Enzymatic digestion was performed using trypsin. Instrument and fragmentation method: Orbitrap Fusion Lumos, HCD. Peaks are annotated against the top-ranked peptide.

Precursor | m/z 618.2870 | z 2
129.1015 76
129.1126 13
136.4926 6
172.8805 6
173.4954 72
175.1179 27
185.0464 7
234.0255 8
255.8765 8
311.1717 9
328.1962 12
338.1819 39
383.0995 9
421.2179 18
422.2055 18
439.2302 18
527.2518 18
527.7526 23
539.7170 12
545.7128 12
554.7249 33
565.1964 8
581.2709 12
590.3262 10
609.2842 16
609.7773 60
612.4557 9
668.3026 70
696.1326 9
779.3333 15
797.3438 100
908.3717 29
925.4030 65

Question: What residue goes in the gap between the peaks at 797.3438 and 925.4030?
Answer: The gap is 128.0592, which matches glutamine (Q), residue mass 128.0586.

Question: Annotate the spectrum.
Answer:
y1 +R 175.1179
y2 +Y 338.1819
y4 +NE 581.2709
y5 +S 668.3026
y6 +E 797.3438
y7 +Q 925.4030
y8^2 +K 527.2518
b3 +(pyro)-QAK 311.1717
b4 +Q 439.2302
y6-H2O 779.3333
y7-NH3 908.3717
b4-H2O 421.2179
b4-NH3 422.2055
prec-H2O^2 609.2842
prec-NH3^2 609.7773
internal AKQ 328.1962
imm(R) 129.1126
y8^2+i 527.7526

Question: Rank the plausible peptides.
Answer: (pyro)-QAKQESNEYR, 99%

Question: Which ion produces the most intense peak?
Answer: At m/z 797.3438 the ion is y6, which denotes the last 6 residues (ESNEYR), charge 1+.

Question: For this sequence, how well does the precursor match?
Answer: Compared with the calculated m/z (618.2862), the error amounts to +1.3 ppm.

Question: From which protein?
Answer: Vimentin (Vim, P20152), residues 311 to 320.

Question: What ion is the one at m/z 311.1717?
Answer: The annotation at m/z 311.1717 is b3, which stands for the first 3 residues (QAK), charge 1+.